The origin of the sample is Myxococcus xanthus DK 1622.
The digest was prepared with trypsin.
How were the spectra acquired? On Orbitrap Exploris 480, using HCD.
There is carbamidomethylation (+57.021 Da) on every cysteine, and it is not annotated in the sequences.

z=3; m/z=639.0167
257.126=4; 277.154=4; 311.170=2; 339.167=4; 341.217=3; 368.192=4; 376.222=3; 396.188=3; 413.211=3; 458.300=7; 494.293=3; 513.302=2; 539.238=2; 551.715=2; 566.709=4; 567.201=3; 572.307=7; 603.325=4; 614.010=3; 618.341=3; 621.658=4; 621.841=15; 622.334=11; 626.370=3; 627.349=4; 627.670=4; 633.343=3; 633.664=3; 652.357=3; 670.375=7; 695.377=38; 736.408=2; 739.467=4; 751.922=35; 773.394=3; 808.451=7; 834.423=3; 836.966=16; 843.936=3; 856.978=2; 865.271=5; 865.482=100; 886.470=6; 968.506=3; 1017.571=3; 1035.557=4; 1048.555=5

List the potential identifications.
1) GQGGLLFVTRPWPSMLR	very high

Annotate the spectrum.
int(GGLL) 341.22 | b5-17 396.19 | b5 413.21 | y9^2 572.31 | y5 603.33 | y10^2 621.84 | prec-17^3 633.34 | y11^2 695.38 | y12^2 751.92 | y13^2 808.45 | y14^2 836.97 | y15-17^2 856.98 | y15^2 865.48 | y7 886.47